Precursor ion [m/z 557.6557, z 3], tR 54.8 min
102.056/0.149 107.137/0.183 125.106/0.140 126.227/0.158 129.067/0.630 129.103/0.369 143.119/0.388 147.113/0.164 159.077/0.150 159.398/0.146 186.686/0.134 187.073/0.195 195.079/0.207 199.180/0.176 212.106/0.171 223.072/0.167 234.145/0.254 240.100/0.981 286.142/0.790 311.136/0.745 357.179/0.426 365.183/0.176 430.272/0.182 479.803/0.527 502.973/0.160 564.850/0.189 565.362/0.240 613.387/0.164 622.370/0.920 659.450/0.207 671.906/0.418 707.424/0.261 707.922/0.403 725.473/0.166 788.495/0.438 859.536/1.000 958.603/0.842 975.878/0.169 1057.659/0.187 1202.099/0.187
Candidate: EQAVDAVVAELKAISK
Reliability: very strong, 99%
Formula: C73H127N19O25
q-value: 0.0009
Protein's organism: Acididesulfobacillus acetoxydans
Measured neutral mass: 1669.945 Da
Cleavage: one end was not made by the enzyme
Marked peaks:
ion	m/z
a1	102.056
y1-18	129.103
y1	147.113
internal DA-28	159.077
internal DA	187.073
y2	234.145
b2-18	240.100
internal AVD	286.142
b3-18	311.136
internal AVDA	357.179
y8^2	430.272
y9^2	479.803
y11^2	564.850
y12^2	622.370
y6	659.450
y13^2	671.906
y14^2	707.424
y14^2 M+1	707.922
y7	788.495
y8	859.536
y9	958.603
y10	1057.659

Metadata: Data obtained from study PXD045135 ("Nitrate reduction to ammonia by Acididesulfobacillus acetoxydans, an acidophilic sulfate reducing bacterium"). Sample from Acididesulfobacillus acetoxydans. Conditions of this sample: strain: DSM 29876; material: cells; medium: anoxic basal medium with glycerol and yeast extract; time: mid-exponential phase; treatment: nitrate as electron acceptor (20 mM nitrate). Enzyme: trypsin. Data were collected with HCD fragmentation on Orbitrap Exploris 480.